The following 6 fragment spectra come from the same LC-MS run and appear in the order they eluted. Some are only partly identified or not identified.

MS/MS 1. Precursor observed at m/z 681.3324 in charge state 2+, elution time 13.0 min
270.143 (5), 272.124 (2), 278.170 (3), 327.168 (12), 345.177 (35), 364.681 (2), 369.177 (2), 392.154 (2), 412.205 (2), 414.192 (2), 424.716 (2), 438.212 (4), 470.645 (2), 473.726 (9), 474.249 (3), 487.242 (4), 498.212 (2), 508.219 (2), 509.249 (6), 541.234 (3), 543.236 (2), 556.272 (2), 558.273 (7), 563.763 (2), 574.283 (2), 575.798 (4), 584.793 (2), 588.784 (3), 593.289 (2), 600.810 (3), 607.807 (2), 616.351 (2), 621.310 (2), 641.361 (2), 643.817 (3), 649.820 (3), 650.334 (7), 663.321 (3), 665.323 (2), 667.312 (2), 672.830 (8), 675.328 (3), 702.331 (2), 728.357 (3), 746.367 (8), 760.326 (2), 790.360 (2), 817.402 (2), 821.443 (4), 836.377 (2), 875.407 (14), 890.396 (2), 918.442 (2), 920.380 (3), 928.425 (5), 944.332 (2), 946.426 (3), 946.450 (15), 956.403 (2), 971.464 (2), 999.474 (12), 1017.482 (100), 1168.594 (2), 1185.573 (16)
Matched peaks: 1017.482 = b11 | 345.177 = y4 | 1185.573 = b13 | 946.450 = b10 | 875.407 = b9 | 999.474 = b11-H2O | 327.168 = y4-H2O | 473.726 = b10 2+ | 746.367 = b8 | 509.249 = b11 2+ | 928.425 = b10-H2O | 270.143 = int. PAT | 438.212 = b9 2+ | 728.357 = b8-H2O | 643.817 = b14 2+ | 675.328 = b7 | 272.124 = int. AEA | 593.289 = b13 2+ | 364.681 = b8-H2O 2+ | 574.283 = b6 | 556.272 = b6-H2O | 369.177 = int. EAAP
Best candidate: KGEGTTTAEAAPATG (confident)
Calculated mass: 1360.6470 Da | Mass error: +2.4 ppm | Termini: one end was not made by the enzyme | Stretches of unproven order: K1-T6, P12-A13

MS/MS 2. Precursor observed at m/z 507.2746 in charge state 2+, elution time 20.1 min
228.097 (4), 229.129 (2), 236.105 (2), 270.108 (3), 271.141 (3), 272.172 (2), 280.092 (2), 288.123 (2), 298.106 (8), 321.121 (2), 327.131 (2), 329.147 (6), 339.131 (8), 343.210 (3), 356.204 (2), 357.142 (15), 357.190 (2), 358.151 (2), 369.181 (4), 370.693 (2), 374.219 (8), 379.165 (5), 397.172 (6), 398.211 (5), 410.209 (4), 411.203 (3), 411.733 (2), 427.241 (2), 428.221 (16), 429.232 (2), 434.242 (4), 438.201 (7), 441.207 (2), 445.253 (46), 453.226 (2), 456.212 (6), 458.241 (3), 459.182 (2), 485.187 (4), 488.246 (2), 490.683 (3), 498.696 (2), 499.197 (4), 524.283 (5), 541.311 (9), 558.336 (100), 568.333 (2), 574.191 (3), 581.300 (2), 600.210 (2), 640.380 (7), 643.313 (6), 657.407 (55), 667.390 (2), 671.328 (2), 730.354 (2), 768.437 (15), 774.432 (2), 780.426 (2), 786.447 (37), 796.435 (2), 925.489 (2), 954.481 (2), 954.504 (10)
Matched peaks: 558.336 = y5 | 657.407 = y6 | 445.253 = y4 | 786.447 = y7 | 428.221 = y4-NH3 | 768.437 = y7-H2O | 357.142 = b4 | 541.311 = y5-NH3 | 374.219 = y3 | 339.131 = b4-H2O | 438.201 = b5-H2O | 640.380 = y6-NH3 | 329.147 = a4 | 456.212 = b5 | 228.097 = b3 | 271.141 = int. AQA | 356.204 = y3-H2O | 229.129 = y2-NH3 | 357.190 = y3-NH3 | 427.241 = y4-H2O
Best candidate: S[-18.0106]SAEVIAQAR (tentative); else SS[-18.0106]AEVIAQAR (tentative)
The site of the modification is ambiguous.

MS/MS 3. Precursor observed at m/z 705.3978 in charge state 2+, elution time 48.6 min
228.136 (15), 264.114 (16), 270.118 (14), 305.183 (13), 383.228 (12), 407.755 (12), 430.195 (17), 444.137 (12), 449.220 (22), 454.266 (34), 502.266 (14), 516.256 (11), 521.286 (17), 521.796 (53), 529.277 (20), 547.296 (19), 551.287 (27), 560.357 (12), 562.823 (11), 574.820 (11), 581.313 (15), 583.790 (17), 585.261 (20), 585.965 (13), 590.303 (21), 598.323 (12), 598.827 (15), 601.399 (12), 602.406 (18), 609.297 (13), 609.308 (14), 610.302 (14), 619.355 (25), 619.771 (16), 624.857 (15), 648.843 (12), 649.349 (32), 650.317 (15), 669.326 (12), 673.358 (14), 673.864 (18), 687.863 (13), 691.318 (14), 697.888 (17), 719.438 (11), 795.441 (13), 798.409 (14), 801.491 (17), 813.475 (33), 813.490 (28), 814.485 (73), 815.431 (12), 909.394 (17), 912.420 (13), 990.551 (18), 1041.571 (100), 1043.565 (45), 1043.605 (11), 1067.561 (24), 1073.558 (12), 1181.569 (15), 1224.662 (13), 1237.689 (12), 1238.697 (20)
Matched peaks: 1041.571 = y9 | 813.490 = y7 | 619.355 = y11 2+ | 521.286 = y9 2+ | 601.399 = y5 | 1237.689 = y11
Best candidate: TAPVPMPDLKNVK (leaning)

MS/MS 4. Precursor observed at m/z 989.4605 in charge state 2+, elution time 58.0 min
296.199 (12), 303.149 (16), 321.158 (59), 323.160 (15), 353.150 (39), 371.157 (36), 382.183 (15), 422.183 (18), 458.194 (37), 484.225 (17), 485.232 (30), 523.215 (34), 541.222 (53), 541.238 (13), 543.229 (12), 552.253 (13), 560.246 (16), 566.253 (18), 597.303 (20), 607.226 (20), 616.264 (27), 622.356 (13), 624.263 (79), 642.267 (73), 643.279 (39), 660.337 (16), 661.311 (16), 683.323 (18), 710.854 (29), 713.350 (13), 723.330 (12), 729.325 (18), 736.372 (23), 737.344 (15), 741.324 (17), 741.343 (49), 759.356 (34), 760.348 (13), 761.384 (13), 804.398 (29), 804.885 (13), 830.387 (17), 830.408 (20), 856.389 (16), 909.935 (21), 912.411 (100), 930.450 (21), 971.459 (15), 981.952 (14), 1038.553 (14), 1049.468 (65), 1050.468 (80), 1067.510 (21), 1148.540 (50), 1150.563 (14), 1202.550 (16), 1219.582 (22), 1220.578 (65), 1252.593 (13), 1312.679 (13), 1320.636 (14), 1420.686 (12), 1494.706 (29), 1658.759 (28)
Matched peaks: 912.411 = y7 | 1050.468 = y8 isotope | 642.267 = b6-H2O | 1049.468 = y8 | 321.158 = y2 | 541.222 = b5-H2O | 1148.540 = y9 | 741.343 = b7-H2O | 353.150 = b3-H2O | 458.194 = b4 | 371.157 = b3 | 759.356 = b7 | 1494.706 = b14 | 804.398 = y14 2+ | 1219.582 = y10 | 909.935 = y16-NH3 2+ | 597.303 = y4 | 566.253 = y9-NH3 2+ | 484.225 = y3 | 830.387 = b8 | 303.149 = y2-H2O | 1202.550 = y10-NH3 | 1252.593 = b12
Best candidate: [+27.9949]-NLDSTTVAVHGEEIYC[+71.0371]K (fairly confident)
Calculated mass: 1976.9150 Da | Mass error: -4.3 ppm | Stretches of unproven order: N1-D3, T5-V7, G11-E12, C16-K17

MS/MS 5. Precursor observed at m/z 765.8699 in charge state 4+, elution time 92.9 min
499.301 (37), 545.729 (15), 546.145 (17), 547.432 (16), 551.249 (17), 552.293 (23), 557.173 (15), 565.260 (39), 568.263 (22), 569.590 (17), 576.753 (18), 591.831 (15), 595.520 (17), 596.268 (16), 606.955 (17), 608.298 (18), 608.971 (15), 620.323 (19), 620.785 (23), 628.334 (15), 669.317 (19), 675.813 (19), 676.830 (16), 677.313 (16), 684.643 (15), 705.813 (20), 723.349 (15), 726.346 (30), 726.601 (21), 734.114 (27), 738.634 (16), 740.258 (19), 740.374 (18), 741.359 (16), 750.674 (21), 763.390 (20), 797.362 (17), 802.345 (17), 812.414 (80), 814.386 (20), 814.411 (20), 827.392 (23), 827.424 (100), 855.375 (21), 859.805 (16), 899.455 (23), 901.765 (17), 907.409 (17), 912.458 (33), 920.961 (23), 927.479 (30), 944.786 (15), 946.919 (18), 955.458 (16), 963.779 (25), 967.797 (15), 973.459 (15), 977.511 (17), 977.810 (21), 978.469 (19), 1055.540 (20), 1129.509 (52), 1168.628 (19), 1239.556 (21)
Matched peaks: 812.414 = y7 | 499.301 = y4 | 927.479 = b8 | 899.455 = y8 | 1055.540 = b9 | 814.386 = b7 | 669.317 = y17 3+ | 1168.628 = b10 | 946.919 = y16 2+ | 797.362 = b7-NH3 | 569.590 = y15 3+ | 944.786 = y24 3+
Best candidate: VELSEQQLQLWPSDVDKLSPTDNLPR + an iron(III) ion in place of three protons (+52.911 Da) (site open) (tentative)

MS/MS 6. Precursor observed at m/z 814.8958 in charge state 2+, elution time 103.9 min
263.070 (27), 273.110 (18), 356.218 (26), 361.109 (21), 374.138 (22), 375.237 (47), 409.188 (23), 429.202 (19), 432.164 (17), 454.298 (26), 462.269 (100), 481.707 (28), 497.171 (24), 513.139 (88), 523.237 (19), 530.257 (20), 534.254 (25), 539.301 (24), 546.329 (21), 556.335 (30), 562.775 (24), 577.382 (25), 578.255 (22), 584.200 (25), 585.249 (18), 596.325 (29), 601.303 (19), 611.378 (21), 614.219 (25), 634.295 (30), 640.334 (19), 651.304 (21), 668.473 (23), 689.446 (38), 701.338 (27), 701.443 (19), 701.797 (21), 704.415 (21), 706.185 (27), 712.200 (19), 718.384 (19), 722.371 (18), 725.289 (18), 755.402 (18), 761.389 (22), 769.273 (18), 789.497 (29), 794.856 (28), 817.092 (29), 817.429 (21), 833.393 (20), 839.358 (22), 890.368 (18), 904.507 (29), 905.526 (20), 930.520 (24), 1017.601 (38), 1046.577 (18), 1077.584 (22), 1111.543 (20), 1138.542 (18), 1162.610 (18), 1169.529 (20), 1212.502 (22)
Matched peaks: 462.269 = y4 | 513.139 = b4 | 375.237 = y3 | 1017.601 = y9 | 904.507 = y8 | 725.289 = b6
Best candidate: C[+47.9847]VDM[+15.9949]VISELISTVR (tentative)

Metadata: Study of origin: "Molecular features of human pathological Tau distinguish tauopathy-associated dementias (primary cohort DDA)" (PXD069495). organism=Homo sapiens. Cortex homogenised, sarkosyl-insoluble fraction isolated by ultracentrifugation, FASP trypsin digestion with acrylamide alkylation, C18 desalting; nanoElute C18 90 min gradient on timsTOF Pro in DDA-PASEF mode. Sample details: material: cerebral cortex; clinical group: Alzheimer disease; extract: sarkosyl-insoluble fraction. Digestion enzyme: trypsin. Mass spectrometer: timsTOF Pro.